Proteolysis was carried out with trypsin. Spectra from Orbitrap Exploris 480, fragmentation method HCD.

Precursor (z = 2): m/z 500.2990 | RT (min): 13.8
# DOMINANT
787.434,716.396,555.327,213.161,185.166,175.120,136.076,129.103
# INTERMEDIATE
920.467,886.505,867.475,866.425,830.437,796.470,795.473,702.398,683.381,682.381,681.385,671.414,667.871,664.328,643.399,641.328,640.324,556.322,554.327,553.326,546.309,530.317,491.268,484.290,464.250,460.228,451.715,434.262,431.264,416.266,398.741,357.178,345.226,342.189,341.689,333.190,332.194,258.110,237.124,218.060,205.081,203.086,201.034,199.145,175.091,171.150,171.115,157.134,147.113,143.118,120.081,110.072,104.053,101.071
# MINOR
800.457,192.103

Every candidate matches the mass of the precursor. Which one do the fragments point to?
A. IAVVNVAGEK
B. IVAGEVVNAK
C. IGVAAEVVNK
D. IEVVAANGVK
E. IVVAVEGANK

B, sequence IVAGEVVNAK.

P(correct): 0.99
Fragment ions: 129.103: y1-H2O | 147.113: y1 | 185.166: a2 | 213.161: b2 | 258.110: internal AGE | 332.194: y3 | 357.178: internal VAGE | 431.264: y4 | 716.396: y7 | 787.434: y8 | 886.505: y9
Probably mixed in: MALQHAIGR [z=2] - 175.120: y1 | 203.086: b2 | 345.226: y3 | 416.266: y4 | 553.326: y5 | 681.385: y6